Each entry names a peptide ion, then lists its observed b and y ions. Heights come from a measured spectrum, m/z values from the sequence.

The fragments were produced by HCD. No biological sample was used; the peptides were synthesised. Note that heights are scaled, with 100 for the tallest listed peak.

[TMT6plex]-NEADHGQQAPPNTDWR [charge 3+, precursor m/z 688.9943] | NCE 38
[175.119, 10] = y1, [344.213, 4] = b1,
[361.198, 100] = y2, [394.688, 6] = y6++,
[398.693, 36] = b5++, [427.204, 44] = b6++,
[443.214, 15] = y7++, [473.256, 12] = b2,
[476.225, 2] = y3, [491.233, 52] = b7++,
[544.293, 8] = b3, [555.262, 29] = b8++,
[577.273, 3] = y4, [590.781, 9] = b9++,
[659.320, 79] = b4, [691.316, 3] = y5,
[788.369, 21] = y6, [796.379, 12] = b5,
[853.400, 9] = b6, [885.421, 53] = y7,
[956.458, 14] = y8, [981.459, 5] = b7,
[1084.517, 5] = y9, [1109.517, 5] = b8,
[1180.554, 3] = b9, [1212.576, 2] = y10,
[1269.597, 3] = y11

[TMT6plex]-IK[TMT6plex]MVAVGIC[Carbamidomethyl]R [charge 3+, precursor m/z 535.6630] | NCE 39
[175.119, 36] = y1, [335.150, 4] = y2,
[343.254, 15] = b1, [350.760, 22] = b2++,
[416.280, 40] = b3++, [448.234, 1] = y3,
[465.814, 42] = b4++, [501.333, 52] = b5++,
[505.255, 14] = y4, [550.867, 27] = b6++,
[579.378, 100] = b7++, [604.324, 12] = y5,
[631.867, 32] = y9++, [635.920, 20] = b8++,
[675.361, 28] = y6, [700.512, 1] = b2,
[715.935, 10] = b9++, [774.429, 11] = y7,
[831.553, 1] = b3, [905.470, 9] = y8,
[930.621, 2] = b4, [1001.658, 4] = b5,
[1157.748, 3] = b7

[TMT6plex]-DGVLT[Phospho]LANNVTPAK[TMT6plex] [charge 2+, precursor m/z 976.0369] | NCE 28
[345.197, 38] = b1, [376.276, 42] = y1,
[402.219, 7] = b2, [447.313, 4] = y2,
[501.287, 30] = b3, [544.366, 100] = y3,
[614.371, 37] = b4, [645.413, 41] = y4,
[744.482, 14] = y5, [858.525, 12] = y6,
[972.568, 25] = y7, [979.506, 14] = b7,
[1043.605, 36] = y8, [1093.549, 4] = b8,
[1156.689, 33] = y9, [1207.592, 5] = b9,
[1306.661, 7] = b10, [1407.708, 5] = b11,
[1606.877, 7] = y13

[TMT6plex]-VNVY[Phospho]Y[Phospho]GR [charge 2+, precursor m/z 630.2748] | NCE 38
[175.119, 100] = y1, [232.140, 24] = y2,
[329.239, 99] = b1, [443.282, 73] = b2,
[475.170, 12] = y3, [542.350, 81] = b3,
[718.200, 19] = y4, [785.380, 67] = b4,
[817.268, 28] = y5, [931.311, 61] = y6,
[1028.409, 19] = b5, [1085.431, 44] = b6

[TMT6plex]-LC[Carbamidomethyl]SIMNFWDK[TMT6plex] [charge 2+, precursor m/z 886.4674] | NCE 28
[343.254, 32] = b1, [376.276, 100] = y1,
[491.303, 19] = y2, [503.285, 17] = b2,
[590.317, 17] = b3, [677.382, 24] = y3,
[703.401, 28] = b4, [824.450, 14] = y4,
[834.442, 26] = b5, [938.493, 21] = y5,
[948.484, 23] = b6, [1069.534, 27] = y6,
[1095.553, 22] = b7, [1182.618, 8] = y7,
[1269.650, 13] = y8, [1281.632, 10] = b8,
[1396.659, 58] = b9, [1429.681, 29] = y9

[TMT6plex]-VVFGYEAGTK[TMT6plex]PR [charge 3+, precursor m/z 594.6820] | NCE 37
[175.119, 25] = y1, [272.172, 32] = y2,
[315.218, 4] = y3++, [329.239, 68] = b1,
[365.742, 5] = y4++, [394.253, 8] = y5++,
[428.307, 47] = b2, [429.772, 100] = y6++,
[494.293, 9] = y7++, [575.375, 23] = b3,
[575.825, 9] = y8++, [604.335, 21] = y9++,
[629.430, 4] = y3, [632.397, 75] = b4,
[677.869, 55] = y10++, [727.404, 82] = y11++,
[730.477, 4] = y4, [755.937, 25] = b10++,
[787.499, 20] = y5, [795.460, 40] = b5,
[804.464, 19] = b11++, [858.536, 25] = y6,
[924.503, 35] = b6, [987.578, 15] = y7,
[995.540, 4] = b7, [1052.561, 5] = b8,
[1150.642, 8] = y8, [1153.609, 3] = b9,
[1207.663, 20] = y9, [1354.732, 16] = y10,
[1453.800, 5] = y11

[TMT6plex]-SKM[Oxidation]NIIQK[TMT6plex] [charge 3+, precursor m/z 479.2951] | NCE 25
[252.671, 5] = y2++, [296.670, 6] = b3++,
[309.213, 11] = y3++, [353.691, 36] = b4++,
[376.276, 29] = y1, [410.233, 53] = b5++,
[445.297, 16] = b2, [466.775, 9] = b6++,
[496.294, 1] = y6++, [504.334, 90] = y2,
[530.805, 2] = b7++, [592.333, 9] = b3,
[617.418, 100] = y3, [706.376, 16] = b4,
[730.502, 3] = y4, [819.460, 14] = b5,
[844.545, 3] = y5, [932.544, 3] = b6

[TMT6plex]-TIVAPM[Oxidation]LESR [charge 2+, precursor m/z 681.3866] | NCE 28
[175.119, 21] = y1, [262.151, 100] = y2,
[331.218, 44] = b1, [444.302, 43] = b2,
[543.370, 40] = b3, [614.407, 46] = b4,
[748.366, 24] = y6, [819.403, 23] = y7,
[858.496, 14] = b6, [918.471, 32] = y8,
[971.580, 8] = b7, [1031.555, 22] = y9,
[1100.622, 32] = b8

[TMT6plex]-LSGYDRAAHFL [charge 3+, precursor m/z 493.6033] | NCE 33
[132.102, 2] = y1, [279.170, 13] = y2,
[343.254, 2] = b1, [357.706, 1] = y6++,
[461.253, 4] = b6++, [487.308, 2] = b3,
[496.772, 3] = b7++, [532.290, 40] = b8++,
[600.820, 100] = b9++, [674.354, 3] = b10++,
[765.398, 2] = b5, [1063.573, 1] = b8

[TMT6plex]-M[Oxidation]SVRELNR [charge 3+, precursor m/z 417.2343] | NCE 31
[175.119, 71] = y1, [201.627, 3] = y3++,
[266.148, 1] = y4++, [289.162, 22] = y2,
[344.198, 6] = y5++, [360.207, 6] = b4++,
[377.206, 13] = b1, [393.733, 100] = y6++,
[402.246, 50] = y3, [424.729, 10] = b5++,
[437.249, 66] = y7++, [464.238, 25] = b2,
[481.271, 10] = b6++, [531.289, 75] = y4,
[538.292, 17] = b7++, [563.306, 8] = b3,
[873.490, 2] = y7

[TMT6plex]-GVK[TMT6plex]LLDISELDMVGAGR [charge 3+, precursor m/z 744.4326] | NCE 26
[175.119, 10] = y1, [232.140, 2] = y2,
[287.192, 2] = b1, [303.178, 1] = y3,
[360.199, 7] = y4, [372.263, 7] = b3++,
[386.260, 3] = b2, [428.805, 12] = b4++,
[459.267, 4] = y5, [485.347, 16] = b5++,
[542.860, 100] = b6++, [590.308, 33] = y6,
[599.402, 16] = b7++, [642.918, 11] = b8++,
[705.335, 9] = y7, [707.440, 18] = b9++,
[763.982, 6] = b10++, [818.419, 11] = y8,
[821.495, 46] = b11++, [887.015, 8] = b12++,
[923.519, 4] = y15++, [936.549, 3] = b13++,
[947.461, 6] = y9, [965.060, 3] = b14++,
[973.053, 1] = y16++, [1000.579, 1] = b15++,
[1029.089, 4] = b16++, [1034.494, 14] = y10,
[1084.713, 2] = b6, [1147.578, 26] = y11,
[1262.604, 8] = y12, [1375.689, 4] = y13,
[1488.773, 2] = y14

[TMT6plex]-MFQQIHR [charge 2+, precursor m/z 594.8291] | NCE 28
[175.119, 100] = y1, [312.178, 9] = y2,
[361.211, 20] = b1, [425.262, 3] = y3,
[507.773, 14] = b6++, [508.279, 11] = b2,
[553.320, 6] = y4, [636.338, 9] = b3,
[681.379, 9] = y5, [764.396, 23] = b4,
[828.448, 20] = y6, [877.480, 26] = b5,
[1014.539, 34] = b6

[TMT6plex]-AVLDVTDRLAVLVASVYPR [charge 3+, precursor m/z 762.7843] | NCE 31
[175.119, 4] = y1, [272.172, 5] = y2,
[301.207, 7] = b1, [400.276, 6] = b2,
[435.235, 2] = y3, [513.360, 4] = b3,
[534.303, 1] = y4, [550.319, 16] = b8++,
[606.861, 2] = b9++, [621.336, 3] = y5,
[628.387, 56] = b4, [642.380, 4] = b10++,
[672.411, 44] = y12++, [691.914, 6] = b11++,
[692.373, 9] = y6, [727.455, 7] = b5,
[729.925, 2] = y13++, [748.456, 23] = b12++,
[791.441, 9] = y7, [797.990, 9] = b13++,
[828.503, 2] = b6, [829.983, 100] = y15++,
[833.509, 9] = b14++, [877.025, 13] = b15++,
[887.497, 5] = y16++, [904.525, 11] = y8,
[926.559, 6] = b16++, [943.530, 19] = b7,
[944.039, 6] = y17++, [993.573, 13] = y18++,
[1003.594, 6] = y9, [1008.091, 12] = b17++,
[1056.617, 3] = b18++, [1074.631, 6] = y10,
[1187.715, 10] = y11